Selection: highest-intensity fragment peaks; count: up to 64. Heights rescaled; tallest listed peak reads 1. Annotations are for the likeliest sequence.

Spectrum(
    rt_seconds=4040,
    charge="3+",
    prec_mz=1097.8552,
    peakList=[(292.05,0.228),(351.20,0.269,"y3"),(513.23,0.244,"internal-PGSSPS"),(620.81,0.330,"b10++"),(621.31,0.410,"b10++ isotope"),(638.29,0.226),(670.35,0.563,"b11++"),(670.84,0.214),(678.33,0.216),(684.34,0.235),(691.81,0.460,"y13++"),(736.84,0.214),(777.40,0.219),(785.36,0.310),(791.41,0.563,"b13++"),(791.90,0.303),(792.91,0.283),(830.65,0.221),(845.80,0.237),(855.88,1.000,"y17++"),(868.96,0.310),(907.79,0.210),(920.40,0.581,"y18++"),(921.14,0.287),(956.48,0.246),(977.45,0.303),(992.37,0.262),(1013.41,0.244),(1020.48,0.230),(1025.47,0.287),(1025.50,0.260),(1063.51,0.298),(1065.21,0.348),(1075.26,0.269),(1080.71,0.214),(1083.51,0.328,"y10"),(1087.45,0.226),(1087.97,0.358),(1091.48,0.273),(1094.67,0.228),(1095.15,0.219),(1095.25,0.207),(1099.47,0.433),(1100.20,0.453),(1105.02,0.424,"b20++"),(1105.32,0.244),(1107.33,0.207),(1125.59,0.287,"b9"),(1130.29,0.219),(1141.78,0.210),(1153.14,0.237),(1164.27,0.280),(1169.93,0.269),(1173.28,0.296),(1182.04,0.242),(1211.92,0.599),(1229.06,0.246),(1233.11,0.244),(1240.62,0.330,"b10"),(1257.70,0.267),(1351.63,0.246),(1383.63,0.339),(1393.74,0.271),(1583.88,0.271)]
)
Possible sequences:
1) YVRTDYTLLDVLEPGSSPSDPTDTGNFGFK (fairly confident)
PTMs: none; Elemental formula: C147H219N35O51; Theoretical neutral mass: 3290.5619 Da; Precursor mass error: -5.5 ppm; Bond coverage: 8 of 29; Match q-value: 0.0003; Species: Homo sapiens; Precursor neutral mass: 3290.544 Da; Order not fixed by the main ion series: Y1-L9, P14-S17, P18-D20, P21-F27, G28-K30

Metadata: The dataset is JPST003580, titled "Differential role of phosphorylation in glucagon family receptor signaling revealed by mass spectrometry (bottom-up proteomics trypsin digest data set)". The specimen is from Homo sapiens. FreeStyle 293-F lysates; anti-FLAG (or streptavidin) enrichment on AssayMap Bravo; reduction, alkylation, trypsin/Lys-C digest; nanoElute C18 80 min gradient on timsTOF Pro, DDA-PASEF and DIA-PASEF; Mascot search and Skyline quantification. Protein digestion was performed with trypsin.